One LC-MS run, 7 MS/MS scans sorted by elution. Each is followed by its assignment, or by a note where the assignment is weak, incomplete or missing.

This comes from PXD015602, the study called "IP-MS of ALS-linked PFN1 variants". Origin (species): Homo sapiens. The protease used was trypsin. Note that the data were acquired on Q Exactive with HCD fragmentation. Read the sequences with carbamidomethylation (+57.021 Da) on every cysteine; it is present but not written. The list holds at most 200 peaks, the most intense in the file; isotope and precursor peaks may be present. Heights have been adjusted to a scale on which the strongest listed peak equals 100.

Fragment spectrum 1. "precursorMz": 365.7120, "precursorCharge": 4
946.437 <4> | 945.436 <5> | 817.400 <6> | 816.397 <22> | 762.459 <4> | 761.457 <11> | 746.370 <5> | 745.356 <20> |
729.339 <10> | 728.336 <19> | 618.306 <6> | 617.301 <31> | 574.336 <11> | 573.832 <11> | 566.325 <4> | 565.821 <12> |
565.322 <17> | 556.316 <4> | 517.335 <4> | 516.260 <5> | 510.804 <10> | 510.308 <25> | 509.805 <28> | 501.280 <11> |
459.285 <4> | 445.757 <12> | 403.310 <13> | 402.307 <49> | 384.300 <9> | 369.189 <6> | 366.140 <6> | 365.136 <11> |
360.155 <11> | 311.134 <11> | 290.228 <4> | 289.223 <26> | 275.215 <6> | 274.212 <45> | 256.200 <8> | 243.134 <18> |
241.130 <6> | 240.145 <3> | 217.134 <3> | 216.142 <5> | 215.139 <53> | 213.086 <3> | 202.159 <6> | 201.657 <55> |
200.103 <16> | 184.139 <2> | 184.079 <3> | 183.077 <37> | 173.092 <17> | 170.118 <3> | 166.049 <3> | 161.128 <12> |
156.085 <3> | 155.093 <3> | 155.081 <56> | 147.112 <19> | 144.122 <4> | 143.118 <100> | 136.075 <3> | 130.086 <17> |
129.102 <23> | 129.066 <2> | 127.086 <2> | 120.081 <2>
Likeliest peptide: LEAQTRPFDLK(me)K - 85%
PTMs: methylation on K11
Precursor error: -0.4 ppm
Bonds covered: 9 of 11
Taxon: Homo sapiens
Neutral mass: 1458.819 Da
Fragment assignments: 147.112 y1; 289.223 y2; 402.307 y3; 201.657 y3 2+; 517.335 y4; 761.457 y6; 459.285 y7 2+; 509.805 y8 2+; 573.832 y9 2+; 243.134 b2; 129.102 y1-H2O; 130.086 y1-NH3; 565.322 y9-NH3 2+; 215.139 a2; 360.155 internal-PFD; 516.260 internal-RPFD; 120.081 immonium F; 202.159 y3 2+ isotope; 216.142 a2 isotope; 290.228 y2 isotope; 403.310 y3 isotope; 510.308 y8 2+ isotope; 565.821 y9-NH3 2+ isotope; 566.325 y9-NH3 2+ 2nd isotope; 574.336 y9 2+ isotope; 762.459 y6 isotope

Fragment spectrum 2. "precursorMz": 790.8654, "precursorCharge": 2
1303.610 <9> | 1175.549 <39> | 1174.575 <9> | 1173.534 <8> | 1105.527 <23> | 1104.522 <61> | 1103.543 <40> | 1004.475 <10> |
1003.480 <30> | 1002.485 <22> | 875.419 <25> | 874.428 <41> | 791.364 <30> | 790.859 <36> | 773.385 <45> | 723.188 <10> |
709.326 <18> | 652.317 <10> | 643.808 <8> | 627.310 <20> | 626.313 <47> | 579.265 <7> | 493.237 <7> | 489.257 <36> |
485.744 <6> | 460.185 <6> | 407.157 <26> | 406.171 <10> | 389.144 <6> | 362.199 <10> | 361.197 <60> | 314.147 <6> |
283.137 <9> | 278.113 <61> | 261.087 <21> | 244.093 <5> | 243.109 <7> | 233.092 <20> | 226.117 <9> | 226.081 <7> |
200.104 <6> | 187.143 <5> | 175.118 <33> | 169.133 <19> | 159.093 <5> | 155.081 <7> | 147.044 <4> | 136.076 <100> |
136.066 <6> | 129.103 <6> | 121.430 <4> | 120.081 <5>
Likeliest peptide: YNQATQ(deam)TFHQWR - 75%; YNQ(deam)ATQTFHQWR - 15%
The fragments leave the site open.
Taxon: Homo sapiens
Neutral mass: 1579.716 Da
Fragment assignments, taking the likeliest candidate: 175.118 y1; 361.197 y2; 489.257 y3; 626.313 y4; 773.385 y5; 874.428 y6; 1003.480 y7; 1104.522 y8; 1175.549 y9; 1303.610 y10; 652.317 y10 2+; 709.326 y11 2+; 278.113 b2; 406.171 b3; 493.237 y7-H2O 2+; 643.808 y10-NH3 2+; 261.087 b2-NH3; 389.144 b3-NH3; 460.185 b4-NH3; 790.859 p 2+; 200.104 internal-QA; 243.109 internal-NQ; 314.147 internal-NQA; 120.081 immonium F; 136.076 immonium Y; 159.093 immonium W; 362.199 y2 isotope; 791.364 p 2+ isotope; 1004.475 y7 isotope; 1105.527 y8 isotope

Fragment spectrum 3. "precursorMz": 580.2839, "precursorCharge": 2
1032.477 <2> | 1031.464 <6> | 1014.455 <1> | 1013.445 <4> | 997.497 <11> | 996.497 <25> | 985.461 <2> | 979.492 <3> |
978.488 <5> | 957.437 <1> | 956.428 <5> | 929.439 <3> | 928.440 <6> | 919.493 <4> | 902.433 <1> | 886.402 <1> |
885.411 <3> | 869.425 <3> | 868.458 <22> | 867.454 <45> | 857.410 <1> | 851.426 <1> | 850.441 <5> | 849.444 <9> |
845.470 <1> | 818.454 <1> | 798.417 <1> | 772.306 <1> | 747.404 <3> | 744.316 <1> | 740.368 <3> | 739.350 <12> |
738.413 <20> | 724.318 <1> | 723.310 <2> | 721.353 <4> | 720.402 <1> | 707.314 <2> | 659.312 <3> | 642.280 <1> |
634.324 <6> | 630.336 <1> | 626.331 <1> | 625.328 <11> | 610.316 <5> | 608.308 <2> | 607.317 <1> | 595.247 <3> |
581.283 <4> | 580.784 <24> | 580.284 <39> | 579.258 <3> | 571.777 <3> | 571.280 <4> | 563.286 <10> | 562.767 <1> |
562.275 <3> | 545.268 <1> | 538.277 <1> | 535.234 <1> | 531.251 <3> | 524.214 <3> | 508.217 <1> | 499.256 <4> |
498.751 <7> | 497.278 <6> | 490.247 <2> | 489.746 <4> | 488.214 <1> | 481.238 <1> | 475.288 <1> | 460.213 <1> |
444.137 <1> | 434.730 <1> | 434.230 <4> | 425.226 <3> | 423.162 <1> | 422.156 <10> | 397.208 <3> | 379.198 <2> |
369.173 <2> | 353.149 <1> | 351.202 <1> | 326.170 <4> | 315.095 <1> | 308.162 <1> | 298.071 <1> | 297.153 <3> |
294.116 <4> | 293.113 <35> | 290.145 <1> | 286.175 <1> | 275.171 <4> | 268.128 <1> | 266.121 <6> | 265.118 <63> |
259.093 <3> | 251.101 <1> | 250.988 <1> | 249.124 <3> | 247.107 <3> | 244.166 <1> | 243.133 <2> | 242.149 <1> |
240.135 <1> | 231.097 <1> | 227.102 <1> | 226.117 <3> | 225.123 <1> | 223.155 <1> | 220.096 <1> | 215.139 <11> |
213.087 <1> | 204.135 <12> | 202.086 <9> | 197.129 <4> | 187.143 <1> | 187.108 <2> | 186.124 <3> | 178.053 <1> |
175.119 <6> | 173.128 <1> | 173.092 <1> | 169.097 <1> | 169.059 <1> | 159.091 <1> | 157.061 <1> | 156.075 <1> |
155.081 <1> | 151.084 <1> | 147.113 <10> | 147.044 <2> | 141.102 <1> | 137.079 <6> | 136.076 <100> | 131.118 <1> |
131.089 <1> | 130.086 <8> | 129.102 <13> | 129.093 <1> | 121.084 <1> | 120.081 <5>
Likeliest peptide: not identified
Neutral mass: 1158.553 Da

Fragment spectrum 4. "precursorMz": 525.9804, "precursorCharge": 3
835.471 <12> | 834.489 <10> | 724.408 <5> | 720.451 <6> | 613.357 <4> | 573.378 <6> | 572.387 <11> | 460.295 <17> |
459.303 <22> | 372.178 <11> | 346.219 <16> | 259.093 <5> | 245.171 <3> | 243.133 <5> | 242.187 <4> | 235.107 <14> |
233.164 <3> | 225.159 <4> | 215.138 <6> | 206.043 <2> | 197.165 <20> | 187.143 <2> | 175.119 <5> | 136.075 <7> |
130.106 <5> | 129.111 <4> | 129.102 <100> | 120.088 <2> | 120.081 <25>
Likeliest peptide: KIKLWTM(ox)PISSVR isolated at M+1 - 40%; KTIINESLNFKIR - 5%
Different peptides fit this precursor.
Neutral mass: 1574.919 Da (M+1 peak)
Fragment assignments, taking the likeliest candidate: 175.119 y1; 242.187 b2; 225.159 b2-NH3

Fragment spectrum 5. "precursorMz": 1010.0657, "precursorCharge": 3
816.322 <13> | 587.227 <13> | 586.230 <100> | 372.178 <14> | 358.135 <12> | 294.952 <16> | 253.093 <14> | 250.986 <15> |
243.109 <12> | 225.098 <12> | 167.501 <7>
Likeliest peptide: GNSVEELEEMDSQDAEMTNTTEPMDHS isolated at M+2 - 55%
Neutral mass: 3027.175 Da (M+2 peak)
Fragment assignments: 243.109 y2; 358.135 y3; 586.230 y5; 816.322 y7; 225.098 y2-H2O; 253.093 internal-DH; 372.178 internal-EEL

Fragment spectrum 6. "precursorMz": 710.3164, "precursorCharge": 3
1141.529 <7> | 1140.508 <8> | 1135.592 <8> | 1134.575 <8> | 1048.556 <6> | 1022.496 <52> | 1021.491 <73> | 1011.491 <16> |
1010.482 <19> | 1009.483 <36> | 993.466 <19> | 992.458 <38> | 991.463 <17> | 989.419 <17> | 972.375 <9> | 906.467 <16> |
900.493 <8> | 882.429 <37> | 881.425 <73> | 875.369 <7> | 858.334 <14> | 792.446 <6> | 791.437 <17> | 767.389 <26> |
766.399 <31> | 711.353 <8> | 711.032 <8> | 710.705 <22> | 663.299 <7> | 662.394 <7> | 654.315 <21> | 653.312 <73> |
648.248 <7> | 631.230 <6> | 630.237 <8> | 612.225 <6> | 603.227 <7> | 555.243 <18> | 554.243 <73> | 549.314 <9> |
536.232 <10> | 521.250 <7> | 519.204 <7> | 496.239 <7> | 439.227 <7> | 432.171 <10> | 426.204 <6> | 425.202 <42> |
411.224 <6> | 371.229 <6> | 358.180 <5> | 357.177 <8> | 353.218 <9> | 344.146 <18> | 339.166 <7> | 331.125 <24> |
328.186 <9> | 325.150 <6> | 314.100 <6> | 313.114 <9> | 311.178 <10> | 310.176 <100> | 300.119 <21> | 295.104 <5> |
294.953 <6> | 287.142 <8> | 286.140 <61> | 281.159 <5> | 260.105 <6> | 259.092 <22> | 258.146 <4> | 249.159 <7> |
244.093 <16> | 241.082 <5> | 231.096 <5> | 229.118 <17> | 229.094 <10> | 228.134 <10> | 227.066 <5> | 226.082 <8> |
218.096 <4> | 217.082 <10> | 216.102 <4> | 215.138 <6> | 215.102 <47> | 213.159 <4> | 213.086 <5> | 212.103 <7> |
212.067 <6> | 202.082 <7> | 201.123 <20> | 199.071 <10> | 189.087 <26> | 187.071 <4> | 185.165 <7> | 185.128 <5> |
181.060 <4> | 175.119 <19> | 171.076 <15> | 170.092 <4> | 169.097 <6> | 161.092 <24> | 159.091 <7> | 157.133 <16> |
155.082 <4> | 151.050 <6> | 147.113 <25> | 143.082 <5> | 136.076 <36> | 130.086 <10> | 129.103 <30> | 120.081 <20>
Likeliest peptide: TSQ(deam)NSELNNMQDLVEDYK - 70%; TSQN(deam)SELNNMQDLVEDYK - 30%
The fragments leave the site open.
Taxon: Homo sapiens
Neutral mass: 2127.927 Da
Fragment assignments, taking the likeliest candidate: 147.113 y1; 310.176 y2; 425.202 y3; 554.243 y4; 653.312 y5; 766.399 y6; 881.425 y7; 1009.483 y8; 189.087 b2; 432.171 b4; 519.204 b5; 648.248 b6; 875.369 b8; 989.419 b9; 129.103 y1-H2O; 130.086 y1-NH3; 536.232 y4-H2O; 991.463 y8-H2O; 992.458 y8-NH3; 496.239 y8-H2O 2+; 171.076 b2-H2O; 300.119 b3-H2O; 630.237 b6-H2O; 161.092 a2; 185.165 internal-LV-CO; 199.071 internal-SQ(deam)-H2O; 201.123 internal-DL-CO; 202.082 internal-NS; 213.159 internal-LV; 217.082 internal-SQ(deam); 228.134 internal-LN; 229.094 internal-NN; 229.118 internal-DL; 244.093 internal-Q(deam)N; 260.105 internal-MQ; 313.114 internal-SQ(deam)N-H2O; 328.186 internal-DLV; 331.125 internal-SQ(deam)N; 339.166 internal-ELN-H2O; 344.146 internal-VED; 357.177 internal-ELN; 136.076 immonium Y; 311.178 y2 isotope; 426.204 y3 isotope; 555.243 y4 isotope; 654.315 y5 isotope; 882.429 y7 isotope; 993.466 y8-NH3 isotope; 1010.482 y8 isotope; 1011.491 y8 2nd isotope

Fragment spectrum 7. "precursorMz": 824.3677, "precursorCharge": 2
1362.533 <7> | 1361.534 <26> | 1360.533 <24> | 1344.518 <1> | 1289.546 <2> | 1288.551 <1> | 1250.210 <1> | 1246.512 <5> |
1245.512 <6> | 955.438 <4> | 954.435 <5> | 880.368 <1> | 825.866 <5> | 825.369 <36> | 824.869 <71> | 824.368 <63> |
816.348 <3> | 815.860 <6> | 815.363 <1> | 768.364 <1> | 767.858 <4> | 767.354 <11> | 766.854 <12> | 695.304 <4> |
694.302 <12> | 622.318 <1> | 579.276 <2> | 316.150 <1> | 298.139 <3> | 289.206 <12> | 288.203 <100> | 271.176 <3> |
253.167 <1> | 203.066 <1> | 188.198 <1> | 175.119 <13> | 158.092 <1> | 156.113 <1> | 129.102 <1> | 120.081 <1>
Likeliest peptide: DSLLQDGEFSMDLR with a sodium ion in place of a proton (+21.982 Da) (unlocalised) - 40%
Neutral mass: 1646.721 Da
Fragment assignments: 175.119 y1; 288.203 y2; 954.435 y8; 766.854 y13 2+; 203.066 b2; 316.150 b3; 694.302 b6; 880.368 b8; 1245.512 b11; 1360.533 b12; 158.092 y1-NH3; 271.176 y2-NH3; 298.139 b3-H2O; 815.363 p-H2O 2+; 815.860 p-NH3 2+; 824.368 p 2+; 120.081 immonium F; 289.206 y2 isotope; 695.304 b6 isotope; 767.354 y13 2+ isotope; 767.858 y13 2+ 2nd isotope; 768.364 y13 2+ 3rd isotope; 824.869 p 2+ isotope; 825.369 p 2+ 2nd isotope; 825.866 p 2+ 3rd isotope; 955.438 y8 isotope; 1246.512 b11 isotope; 1361.534 b12 isotope; 1362.533 b12 2nd isotope